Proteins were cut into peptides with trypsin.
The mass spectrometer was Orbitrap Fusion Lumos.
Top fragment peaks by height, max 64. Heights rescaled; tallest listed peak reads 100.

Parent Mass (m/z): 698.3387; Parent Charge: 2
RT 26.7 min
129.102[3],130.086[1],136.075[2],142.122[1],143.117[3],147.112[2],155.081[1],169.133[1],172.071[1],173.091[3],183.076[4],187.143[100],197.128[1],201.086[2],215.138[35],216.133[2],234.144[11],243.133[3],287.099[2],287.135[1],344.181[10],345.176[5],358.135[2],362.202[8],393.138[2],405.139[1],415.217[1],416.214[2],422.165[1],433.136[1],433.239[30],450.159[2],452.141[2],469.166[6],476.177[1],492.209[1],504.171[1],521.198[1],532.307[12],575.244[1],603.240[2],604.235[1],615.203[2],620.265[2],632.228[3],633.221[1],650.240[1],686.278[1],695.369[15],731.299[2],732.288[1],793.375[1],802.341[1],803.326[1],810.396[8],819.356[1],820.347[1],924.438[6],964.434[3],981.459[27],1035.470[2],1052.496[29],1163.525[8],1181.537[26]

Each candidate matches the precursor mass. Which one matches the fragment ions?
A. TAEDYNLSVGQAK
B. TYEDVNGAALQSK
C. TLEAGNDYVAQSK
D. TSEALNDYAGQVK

C = TLEAGNDYVAQSK. b and y ions that find a matching peak: 2 for A, 3 for B, 14 for C and 1 for D.

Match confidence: almost certain
Fragment annotation:
y1-H2O 129.102
y1-NH3 130.086
immonium Y 136.075
y1 147.112
int(GN) 172.071
int(EA-CO) 173.091
int(EA-H2O) 183.076
a2 187.143
b2-H2O 197.128
int(EA) 201.086
b2 215.138
y2-H2O 216.133
y2 234.144
int(LE) 243.133
int(GND) 287.099
int(AQS) 287.135
b3 344.181
y3-NH3 345.176
int(AGND) 358.135
y3 362.202
int(NDY) 393.138
b4 415.217
y4-NH3 416.214
y4 433.239
int(GNDY) 450.159
int(NDYV) 492.209
y5 532.307
y6 695.369
y7-NH3 793.375
y7 810.396
y8 924.438
y9-NH3 964.434
y9 981.459
y10-NH3 1035.470
y10 1052.496
y11-H2O 1163.525
y11 1181.537